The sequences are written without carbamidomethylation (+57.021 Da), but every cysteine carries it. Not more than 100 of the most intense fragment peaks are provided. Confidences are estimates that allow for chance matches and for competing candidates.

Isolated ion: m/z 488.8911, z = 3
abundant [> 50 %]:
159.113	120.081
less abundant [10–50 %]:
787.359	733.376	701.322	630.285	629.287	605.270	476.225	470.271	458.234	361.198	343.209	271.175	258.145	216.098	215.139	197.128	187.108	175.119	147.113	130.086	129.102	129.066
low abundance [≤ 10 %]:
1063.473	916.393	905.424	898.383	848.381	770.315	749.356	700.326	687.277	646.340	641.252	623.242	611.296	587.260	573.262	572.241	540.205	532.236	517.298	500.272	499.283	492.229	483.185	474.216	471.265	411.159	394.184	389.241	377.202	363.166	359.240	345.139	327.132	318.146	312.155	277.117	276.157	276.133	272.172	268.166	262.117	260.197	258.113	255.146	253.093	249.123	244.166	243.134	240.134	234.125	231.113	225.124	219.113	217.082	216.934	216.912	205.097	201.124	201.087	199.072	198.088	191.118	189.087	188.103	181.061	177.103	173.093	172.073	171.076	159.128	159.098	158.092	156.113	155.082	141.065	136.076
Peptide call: SVTNFESAHDTEK (99%)
PTMs: none; Chemical formula: C61H93N17O25; Mass error: -0.9 ppm; Intensity explained: 38%; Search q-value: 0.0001; Measured neutral mass: 1463.651 Da; Stretches of unproven order: S1-V2, T3-N4
Peak annotations: [(159.113, "a2"), (120.081, "Imm-F"), (147.113, "y1"), (787.359, "y7"), (129.102, "y1-H2O"), (130.086, "y1-NH3"), (187.108, "b2"), (629.287, "y5"), (258.145, "y2-H2O"), (916.393, "y8"), (492.229, "y4"), (1063.473, "y9"), (377.202, "y3"), (276.157, "y2"), (700.326, "y6"), (898.383, "y8-H2O"), (411.159, "int SAHD"), (363.166, "int TNF"), (394.184, "y7++"), (483.185, "int HDTE"), (474.216, "y4-H2O"), (532.236, "y9++")]

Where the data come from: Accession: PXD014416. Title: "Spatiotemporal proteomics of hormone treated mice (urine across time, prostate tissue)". Sample species: Mus musculus. The peptides come from proteins digested with trypsin. The instrument in this experiment was Q Exactive; ions were fragmented by HCD.